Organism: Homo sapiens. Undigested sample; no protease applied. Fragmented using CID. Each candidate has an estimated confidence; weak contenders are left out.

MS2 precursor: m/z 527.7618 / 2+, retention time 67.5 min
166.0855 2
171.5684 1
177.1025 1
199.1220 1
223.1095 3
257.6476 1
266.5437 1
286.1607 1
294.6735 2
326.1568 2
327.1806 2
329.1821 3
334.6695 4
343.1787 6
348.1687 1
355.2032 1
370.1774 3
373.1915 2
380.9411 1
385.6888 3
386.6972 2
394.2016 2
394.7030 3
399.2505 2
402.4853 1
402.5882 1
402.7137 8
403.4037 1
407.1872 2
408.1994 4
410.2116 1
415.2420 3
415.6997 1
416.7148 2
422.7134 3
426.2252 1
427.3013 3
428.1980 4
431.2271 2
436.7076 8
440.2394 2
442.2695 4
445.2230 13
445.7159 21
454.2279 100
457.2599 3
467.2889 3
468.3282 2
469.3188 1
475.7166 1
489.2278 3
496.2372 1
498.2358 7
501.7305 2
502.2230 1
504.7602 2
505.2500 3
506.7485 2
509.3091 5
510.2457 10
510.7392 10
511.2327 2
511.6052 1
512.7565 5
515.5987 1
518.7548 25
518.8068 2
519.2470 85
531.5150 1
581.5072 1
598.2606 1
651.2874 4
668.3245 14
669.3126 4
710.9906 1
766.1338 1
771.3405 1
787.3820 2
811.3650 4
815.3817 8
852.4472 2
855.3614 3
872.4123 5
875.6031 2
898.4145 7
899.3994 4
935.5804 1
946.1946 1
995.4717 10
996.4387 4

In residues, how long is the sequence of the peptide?
10 residues.

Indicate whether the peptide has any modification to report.
The answer is no.

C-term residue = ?
F, phenylalanine.

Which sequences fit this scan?
RSGRGGNFGF [confident, 99%]

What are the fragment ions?
166.0855 y1 | 223.1095 y2 | 370.1774 y3 | 598.2606 y6 | 898.4145 y9 | 457.2599 b4 | 257.6476 b5²⁺ | 286.1607 b6²⁺ | 343.1787 b7²⁺ | 416.7148 b8²⁺ | 445.2230 b9²⁺ | 440.2394 b4-NH3 | 668.3245 b7-NH3 | 334.6695 b7-NH3²⁺ | 815.3817 b8-NH3 | 408.1994 b8-NH3²⁺ | 872.4123 b9-NH3 | 436.7076 b9-NH3²⁺ | 518.7548 precursor-H2O²⁺ | 519.2470 precursor-NH3²⁺

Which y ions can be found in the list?
y1, y2, y3, y6 and y9.

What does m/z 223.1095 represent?
For m/z 223.1095, the assignment is y2: the last 2 residues (GF), charge 1+.

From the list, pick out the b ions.
b4, b5, b6, b7, b8 and b9.

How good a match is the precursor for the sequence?
The m/z calculates to 527.7625, so the error is -1.3 ppm.